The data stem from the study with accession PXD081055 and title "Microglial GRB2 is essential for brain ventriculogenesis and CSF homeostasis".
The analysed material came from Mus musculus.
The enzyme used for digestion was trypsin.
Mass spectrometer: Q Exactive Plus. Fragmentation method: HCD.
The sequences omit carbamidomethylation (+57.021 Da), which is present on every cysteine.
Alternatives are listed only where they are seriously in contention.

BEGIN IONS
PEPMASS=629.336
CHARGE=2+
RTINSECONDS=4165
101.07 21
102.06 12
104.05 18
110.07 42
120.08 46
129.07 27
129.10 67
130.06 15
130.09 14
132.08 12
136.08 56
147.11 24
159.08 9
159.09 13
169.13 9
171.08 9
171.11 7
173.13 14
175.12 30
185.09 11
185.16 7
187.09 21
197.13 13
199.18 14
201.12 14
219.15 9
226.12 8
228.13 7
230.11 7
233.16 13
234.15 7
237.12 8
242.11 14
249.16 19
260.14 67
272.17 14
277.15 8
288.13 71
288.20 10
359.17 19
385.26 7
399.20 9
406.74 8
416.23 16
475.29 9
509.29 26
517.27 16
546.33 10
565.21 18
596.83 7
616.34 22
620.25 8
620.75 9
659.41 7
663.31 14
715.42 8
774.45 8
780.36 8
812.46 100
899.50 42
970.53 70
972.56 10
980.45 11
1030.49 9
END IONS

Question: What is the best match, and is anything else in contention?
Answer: TWASPVVTPGSR
Probability: 99%

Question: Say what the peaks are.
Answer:
812.46  y8
288.13  b2
970.53  y10
260.14  a2
899.50  y9
175.12  y1
616.34  y6
359.17  b3
517.27  y5
416.23  y4
242.11  internal PGS
159.09  W immonium
399.20  y4-NH3
406.74  y8++

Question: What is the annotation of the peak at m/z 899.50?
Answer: m/z 899.50 is due to y9, that is, the last 9 residues (SPVVTPGSR), charge 1+.

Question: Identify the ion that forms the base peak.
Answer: m/z 812.46 is labelled y8, which refers to the last 8 residues (PVVTPGSR), charge 1+.

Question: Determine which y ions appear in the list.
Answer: y1, y4, y5, y6, y8, y9 and y10.